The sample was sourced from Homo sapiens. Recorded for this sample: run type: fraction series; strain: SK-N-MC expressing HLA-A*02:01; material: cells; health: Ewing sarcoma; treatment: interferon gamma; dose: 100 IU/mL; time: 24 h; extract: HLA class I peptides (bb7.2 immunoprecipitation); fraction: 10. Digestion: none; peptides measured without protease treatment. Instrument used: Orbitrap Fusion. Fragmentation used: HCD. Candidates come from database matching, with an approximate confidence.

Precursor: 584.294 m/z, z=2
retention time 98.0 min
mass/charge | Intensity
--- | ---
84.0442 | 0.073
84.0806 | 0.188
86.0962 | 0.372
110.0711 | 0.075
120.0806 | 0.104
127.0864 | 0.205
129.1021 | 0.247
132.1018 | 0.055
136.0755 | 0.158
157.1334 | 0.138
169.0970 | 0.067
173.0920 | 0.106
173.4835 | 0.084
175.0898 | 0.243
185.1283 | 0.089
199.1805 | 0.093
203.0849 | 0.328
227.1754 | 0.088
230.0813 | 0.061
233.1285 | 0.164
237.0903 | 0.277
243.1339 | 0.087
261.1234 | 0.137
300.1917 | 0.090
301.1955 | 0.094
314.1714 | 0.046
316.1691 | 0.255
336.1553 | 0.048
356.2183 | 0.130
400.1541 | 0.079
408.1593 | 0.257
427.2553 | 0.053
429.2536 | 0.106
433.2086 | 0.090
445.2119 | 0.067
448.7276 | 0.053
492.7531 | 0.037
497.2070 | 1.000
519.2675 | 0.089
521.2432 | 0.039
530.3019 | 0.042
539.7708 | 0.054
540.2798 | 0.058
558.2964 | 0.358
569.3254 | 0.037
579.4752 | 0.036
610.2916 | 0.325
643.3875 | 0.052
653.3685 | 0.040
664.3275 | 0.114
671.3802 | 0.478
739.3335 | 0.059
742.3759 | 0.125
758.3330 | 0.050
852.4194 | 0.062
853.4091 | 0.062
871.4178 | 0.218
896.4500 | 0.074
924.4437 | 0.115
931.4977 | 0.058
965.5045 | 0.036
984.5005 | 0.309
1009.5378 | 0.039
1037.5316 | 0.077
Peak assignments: y4 = 497.2070, b6 = 671.3802, immonium L/I = 86.0962, b5 = 558.2964, b2 = 203.0849, y5 = 610.2916, y2 = 237.0903, int. PYM(+15.99) = 408.1593, b3 = 316.1691, a2 = 175.0898, int. PY-28 = 233.1285, immonium Y = 136.0755, int. PY = 261.1234, int. LLE = 356.2183, b4 = 429.2536, y2-64 = 173.0920, int. LL-28 = 199.1805, y4-64 = 433.2086, int. LL = 227.1754, int. LE = 243.1339, y3 = 400.1541, immonium E-18 = 84.0442, y7 = 852.4194, y6 = 739.3335, b5-18 = 540.2798, b8 = 931.4977, a6 = 643.3875, y3-64 = 336.1553, a5 = 530.3019, b6-18 = 653.3685, int. IPYM(+15.99) = 521.2432, y8 = 965.5045
Peptide: AMLLEIPYM(+15.99)A
Chance of being right: 99%
Explained intensity: 64%; Backbone bonds with an ion: 7 of 9; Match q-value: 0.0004; Observed mass: 1166.573 Da